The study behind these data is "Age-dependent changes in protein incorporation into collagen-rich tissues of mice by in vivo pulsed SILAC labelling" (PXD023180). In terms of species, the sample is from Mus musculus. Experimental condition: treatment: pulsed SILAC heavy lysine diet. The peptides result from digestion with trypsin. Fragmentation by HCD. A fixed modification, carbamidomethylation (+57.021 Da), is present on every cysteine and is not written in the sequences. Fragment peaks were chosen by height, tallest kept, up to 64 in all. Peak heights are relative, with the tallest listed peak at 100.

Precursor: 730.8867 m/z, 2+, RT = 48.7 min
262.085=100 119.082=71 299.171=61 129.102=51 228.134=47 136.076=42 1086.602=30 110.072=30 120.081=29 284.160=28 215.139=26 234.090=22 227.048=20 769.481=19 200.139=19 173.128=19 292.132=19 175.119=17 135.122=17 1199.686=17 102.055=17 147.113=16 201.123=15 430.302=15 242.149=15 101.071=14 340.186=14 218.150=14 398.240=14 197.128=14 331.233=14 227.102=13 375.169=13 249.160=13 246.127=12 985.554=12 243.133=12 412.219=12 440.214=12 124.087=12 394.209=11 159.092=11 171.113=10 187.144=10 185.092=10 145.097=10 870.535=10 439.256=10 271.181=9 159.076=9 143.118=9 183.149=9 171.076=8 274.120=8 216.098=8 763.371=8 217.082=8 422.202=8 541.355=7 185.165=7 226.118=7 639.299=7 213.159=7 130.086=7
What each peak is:
y1: 147.11
y2: 218.15
y3: 331.23
y4: 430.30
y7: 769.48
y8: 870.54
y9: 985.55
y10: 1086.60
y11: 1199.69
b2: 262.09
b3: 375.17
y1-H2O: 129.10
y1-NH3: 130.09
y2-H2O: 200.14
y2-NH3: 201.12
a2: 234.09
internal PEI: 340.19
internal PEIV: 439.26
immonium E: 102.06
Leading candidate: TCITDTPEIVLAK (prob. 0.99)
Formula: C63H109N15O22S | Precursor error: -0.3 ppm | Intensity explained: 36% | Backbone bonds with an ion: 9 of 12 | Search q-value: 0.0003 | Species: Mus musculus | Order not fixed by the main ion series: T1-C2, P7-I9